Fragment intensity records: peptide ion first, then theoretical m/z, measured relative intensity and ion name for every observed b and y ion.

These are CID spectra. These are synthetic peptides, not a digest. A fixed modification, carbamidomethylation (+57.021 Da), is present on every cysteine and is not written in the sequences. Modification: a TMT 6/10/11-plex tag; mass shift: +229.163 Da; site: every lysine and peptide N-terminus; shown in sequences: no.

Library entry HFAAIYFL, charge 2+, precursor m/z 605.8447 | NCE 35
279.170  14 "y2"
328.690  5 "b4++"
385.232  28 "b5++"
442.234  10 "y3"
466.763  100 "b6++"
514.298  1 "b2"
540.297  67 "b7++"
555.318  3 "y4"
585.335  3 "b3"
656.372  10 "b4"
769.456  46 "b5"
932.519  37 "b6"

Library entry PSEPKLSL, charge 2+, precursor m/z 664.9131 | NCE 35
414.255  13 "b2"
499.308  42 "b5++"
501.805  2 "y7++"
543.298  86 "b3"
555.850  41 "b6++"
599.366  46 "b7++"
640.350  3 "b4"
689.476  3 "y4"
786.529  100 "y5"
915.571  8 "y6"
1002.603  11 "y7"

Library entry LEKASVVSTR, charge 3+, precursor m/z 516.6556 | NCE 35
175.119  22 "y1"
231.637  2 "y4++"
276.167  4 "y2"
343.254  10 "b1"
363.199  6 "y3"
415.281  18 "b3++"
450.800  16 "b4++"
462.267  11 "y4"
472.297  22 "b2"
494.316  42 "b5++"
538.835  38 "y8++"
543.850  100 "b6++"
561.336  7 "y5"
593.384  74 "b7++"
603.356  47 "y9++"
636.900  48 "b8++"
648.367  14 "y6"
687.424  56 "b9++"
719.405  13 "y7"
829.555  1 "b3"

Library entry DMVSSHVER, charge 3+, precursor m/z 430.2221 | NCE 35
175.119  53 "y1"
202.119  4 "y3++"
270.648  57 "y4++"
304.162  29 "y2"
314.164  31 "y5++"
345.197  53 "b1"
357.680  47 "y6++"
403.230  100 "y3"
407.214  24 "y7++"
443.718  24 "b6++"
472.735  67 "y8++"
476.238  49 "b2"
493.252  25 "b7++"
540.289  49 "y4"
557.774  61 "b8++"
575.306  49 "b3"
627.321  29 "y5"
662.338  31 "b4"
714.353  29 "y6"
749.370  31 "b5"

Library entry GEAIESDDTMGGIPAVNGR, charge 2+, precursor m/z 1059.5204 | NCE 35
346.183  4 "y3"
416.234  30 "b2"
445.252  5 "y4"
486.258  1 "y10++"
487.271  28 "b3"
516.289  4 "y5"
536.782  3 "y11++"
600.355  29 "b4"
613.342  80 "y6"
726.426  6 "y7"
729.398  44 "b5"
783.447  10 "y8"
816.430  9 "b6"
840.469  30 "y9"
931.457  79 "b7"
971.509  13 "y10"
1046.484  56 "b8"
1072.557  100 "y11"
1147.532  9 "b9"
1187.584  70 "y12"
1278.572  12 "b10"
1302.611  10 "y13"
1335.594  8 "b11"
1389.643  39 "y14"
1392.615  32 "b12"
1505.699  63 "b13"
1518.685  22 "y15"
1631.769  10 "y16"
1673.789  3 "b15"
1702.807  13 "y17"
1772.857  4 "b16"
1831.849  2 "y18"
1886.900  1 "b17"
1943.922  3 "b18"

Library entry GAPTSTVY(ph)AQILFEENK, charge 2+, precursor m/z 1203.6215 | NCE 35
358.229  25 "b2"
376.276  20 "y1"
455.282  3 "b3"
490.319  25 "y2"
556.329  35 "b4"
619.361  35 "y3"
625.353  8 "y8++"
643.361  27 "b5"
660.872  2 "y9++"
744.409  29 "b6"
748.404  45 "y4"
782.387  1 "y10++"
843.477  37 "b7"
895.472  86 "y5"
925.961  3 "y13++"
976.484  3 "y14++"
1008.556  100 "y6"
1025.011  9 "y15++"
1060.529  5 "y16++"
1086.507  21 "b8"
1121.640  55 "y7"
1157.544  30 "b9"
1249.699  32 "y8"
1285.603  33 "b10"
1320.736  42 "y9"
1398.687  48 "b11"
1511.771  37 "b12"
1563.766  43 "y10"
1658.839  19 "b13"
1662.834  17 "y11"
1763.882  16 "y12"
1787.882  18 "b14"
1850.914  13 "y13"
1916.924  15 "b15"
1951.962  14 "y14"

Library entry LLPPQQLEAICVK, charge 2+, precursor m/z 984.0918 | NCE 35
343.254  21 "b1"
376.276  6 "y1"
456.338  51 "b2"
475.344  5 "y2"
635.375  22 "y3"
707.900  3 "y10++"
748.459  8 "y4"
756.426  95 "y11++"
778.502  2 "b5"
812.968  6 "y12++"
819.496  10 "y5"
906.561  5 "b6"
948.539  13 "y6"
1019.645  2 "b7"
1061.623  6 "y7"
1148.688  5 "b8"
1189.681  3 "y8"
1219.725  3 "b9"
1317.740  5 "y9"
1332.809  6 "b10"
1414.793  12 "y10"
1492.839  2 "b11"
1511.845  100 "y11"
1591.908  3 "b12"
1624.929  10 "y12"

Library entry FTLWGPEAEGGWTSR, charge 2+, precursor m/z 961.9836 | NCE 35
363.199  1 "y3"
377.239  18 "b1"
478.286  34 "b2"
545.252  2 "y10++"
549.278  2 "y4"
573.762  11 "y11++"
591.370  56 "b3"
606.299  3 "y5"
663.321  41 "y6"
777.450  48 "b4"
792.363  7 "y7"
834.471  35 "b5"
863.401  32 "y8"
931.524  5 "b6"
992.443  2 "y9"
1060.567  21 "b7"
1089.496  41 "y10"
1131.604  9 "b8"
1146.517  100 "y11"
1260.646  29 "b9"
1317.668  4 "b10"
1332.597  67 "y12"
1374.689  7 "b11"
1445.681  20 "y13"
1546.729  31 "y14"
1560.768  5 "b12"
1661.816  2 "b13"
1748.848  5 "b14"

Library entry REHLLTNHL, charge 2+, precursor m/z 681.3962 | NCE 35
269.161  7 "y2"
383.204  4 "y3"
386.271  6 "b1"
439.774  1 "b5++"
484.251  7 "y4"
490.298  2 "b6++"
515.314  7 "b2"
547.319  27 "b7++"
597.336  7 "y5"
615.849  100 "b8++"
652.373  7 "b3"
710.420  4 "y6"
765.457  9 "b4"
847.478  8 "y7"
878.541  16 "b5"
976.521  2 "y8"
979.589  4 "b6"
1093.632  17 "b7"

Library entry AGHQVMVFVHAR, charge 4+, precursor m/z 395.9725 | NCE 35
120.081  4 "imm(F)"
175.119  4 "y1"
192.111  12 "y3++"
210.455  1 "y5+++"
241.645  4 "y4++"
246.156  12 "y2"
248.147  17 "b3++"
287.158  2 "y7+++"
301.207  1 "b1"
312.177  24 "b4++"
315.180  10 "y5++"
358.229  10 "b2"
361.711  100 "b5++"
362.867  6 "y9+++"
364.714  7 "y6++"
383.215  39 "y3"
408.554  1 "y10+++"
427.231  22 "b6++"
430.234  14 "y7++"
445.911  6 "b10+++"
469.590  5 "b11+++"
476.765  50 "b7++"
479.768  19 "y8++"
482.283  11 "y4"
495.288  23 "b3"
543.797  4 "y9++"
550.300  26 "b8++"
599.834  3 "b9++"
629.352  12 "y5"
728.420  5 "y6"
859.461  1 "y7"

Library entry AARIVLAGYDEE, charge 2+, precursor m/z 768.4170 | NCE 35
301.207  3 "b1"
372.244  1 "b2"
427.295  3 "b6++"
462.813  4 "b7++"
491.324  5 "b8++"
528.346  3 "b3"
555.193  5 "y4"
572.856  11 "b9++"
582.798  2 "y10++"
612.215  5 "y5"
618.317  2 "y11++"
630.369  100 "b10++"
641.430  5 "b4"
683.252  3 "y6"
694.890  35 "b11++"
740.498  24 "b5"
796.336  3 "y7"
853.582  8 "b6"
895.404  1 "y8"
924.619  7 "b7"
981.641  5 "b8"
1008.488  1 "y9"
1144.704  6 "b9"
1235.627  2 "y11"
1259.731  4 "b10"

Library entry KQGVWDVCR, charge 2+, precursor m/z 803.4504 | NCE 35
275.126  1 "y4++"
335.150  3 "y2"
417.700  3 "y6++"
434.218  79 "y3"
436.292  2 "b4++"
529.332  4 "b5++"
549.245  7 "y4"
586.845  35 "b6++"
587.428  30 "b1"
636.379  9 "b7++"
715.487  11 "b2"
716.395  14 "b8++"
735.324  6 "y5"
772.508  7 "b3"
834.393  2 "y6"
871.577  9 "b4"
891.414  9 "y7"
1019.473  9 "y8"
1057.656  7 "b5"
1172.683  100 "b6"
1271.751  6 "b7"
1431.782  9 "b8"